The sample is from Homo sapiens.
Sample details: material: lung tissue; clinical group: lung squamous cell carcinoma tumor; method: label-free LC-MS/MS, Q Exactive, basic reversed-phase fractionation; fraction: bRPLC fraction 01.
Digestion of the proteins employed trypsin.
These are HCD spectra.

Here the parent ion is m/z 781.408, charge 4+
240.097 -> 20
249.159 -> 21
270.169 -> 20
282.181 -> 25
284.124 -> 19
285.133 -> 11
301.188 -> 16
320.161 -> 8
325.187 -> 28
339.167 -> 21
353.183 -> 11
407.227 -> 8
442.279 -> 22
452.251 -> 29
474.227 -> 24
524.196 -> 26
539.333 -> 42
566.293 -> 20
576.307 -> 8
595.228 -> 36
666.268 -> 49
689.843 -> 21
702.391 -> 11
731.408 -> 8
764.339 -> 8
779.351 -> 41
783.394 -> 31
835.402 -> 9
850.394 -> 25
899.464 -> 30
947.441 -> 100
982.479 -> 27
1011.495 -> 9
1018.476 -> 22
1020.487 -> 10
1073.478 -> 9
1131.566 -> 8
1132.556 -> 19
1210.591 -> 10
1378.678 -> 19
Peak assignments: 524.196: y4, 595.228: y5 +A, 666.268: y6 +A, 779.351: y7 +L, 850.394: y8 +A, 947.441: y9 +P, 474.227: y9(2+), 1018.476: y10 +A, 1131.566: y11 +L, 566.293: y11(2+), 702.391: b20(3+), 282.181: int. LAP
Call: (+43.01)-QQLVDKHSTGGVGDKVSLVLAPALAAC(+57.02)GC(+57.02)K
Probability: 0.80